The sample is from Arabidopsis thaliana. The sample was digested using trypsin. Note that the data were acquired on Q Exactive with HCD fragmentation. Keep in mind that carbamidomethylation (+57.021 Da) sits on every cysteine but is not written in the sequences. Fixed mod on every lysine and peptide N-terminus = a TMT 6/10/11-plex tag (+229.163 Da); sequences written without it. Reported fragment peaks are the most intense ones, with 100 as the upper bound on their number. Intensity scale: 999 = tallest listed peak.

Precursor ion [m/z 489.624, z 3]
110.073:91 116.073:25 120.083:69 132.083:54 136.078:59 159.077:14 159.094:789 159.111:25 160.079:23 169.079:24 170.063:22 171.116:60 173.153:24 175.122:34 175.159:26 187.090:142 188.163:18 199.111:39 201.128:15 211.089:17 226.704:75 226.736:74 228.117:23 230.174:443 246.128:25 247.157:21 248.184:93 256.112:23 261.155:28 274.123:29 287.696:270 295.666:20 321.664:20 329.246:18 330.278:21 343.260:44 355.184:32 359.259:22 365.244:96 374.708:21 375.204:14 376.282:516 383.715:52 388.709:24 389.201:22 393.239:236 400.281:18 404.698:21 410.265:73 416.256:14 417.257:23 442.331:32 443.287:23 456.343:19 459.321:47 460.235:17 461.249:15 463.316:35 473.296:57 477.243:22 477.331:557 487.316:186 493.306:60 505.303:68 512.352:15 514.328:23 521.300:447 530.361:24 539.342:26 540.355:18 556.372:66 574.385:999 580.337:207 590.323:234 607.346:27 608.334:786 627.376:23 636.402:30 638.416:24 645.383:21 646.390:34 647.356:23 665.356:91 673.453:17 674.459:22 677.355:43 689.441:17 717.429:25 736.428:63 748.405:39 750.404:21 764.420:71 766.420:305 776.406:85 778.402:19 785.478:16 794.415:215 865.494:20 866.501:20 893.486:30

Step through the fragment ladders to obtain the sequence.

Neutral precursor mass: 1465.850 Da, from m/z 489.624 at charge 3+.

From the C-terminus, the y series, with water plus one proton (19.018) as its origin:
y1 376.282: +357.264 = K(+229.16)
y2 477.331: +101.049 = T
y3 574.385: +97.054 = P
y4 673.453: +99.068 = V
MH+ minus the last y ion: 793.40 = unidentified residues

Reading from the N-terminal end, the b series starts at a proton (1.007):
b1 393.239: +392.232 = Y with the terminal +229.16
b2 521.300: +128.061 = Q
b3 608.334: +87.034 = S
b4 794.415: +186.081 = W
b5 893.486: +99.071 = V
From: last b ion; to: whole peptide (MH+ - H2O); difference: 555.36 = unidentified residues

This spectrum was matched to YQSWVPTK, which has a computed mass of 1465.833 Da.

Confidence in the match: confident
Assignments: 136.08 (immonium Y), 159.09 (immonium W), 171.12 (internal PT-CO), 199.11 (internal PT), 230.17 (whole tag), 246.13 (internal SW-CO), 256.11 (internal SW-H2O), 274.12 (internal SW), 287.70 (y3^2), 365.24 (a1), 376.28 (y1), 393.24 (b1), 459.32 (y2-H2O), 477.33 (y2), 493.31 (a2), 521.30 (b2), 556.37 (y3-H2O), 574.39 (y3), 580.34 (a3), 590.32 (b3-H2O), 608.33 (b3), 673.45 (y4), 766.42 (a4), 776.41 (b4-H2O), 794.42 (b4), 865.49 (a5), 866.50 (a5 iso1), 893.49 (b5)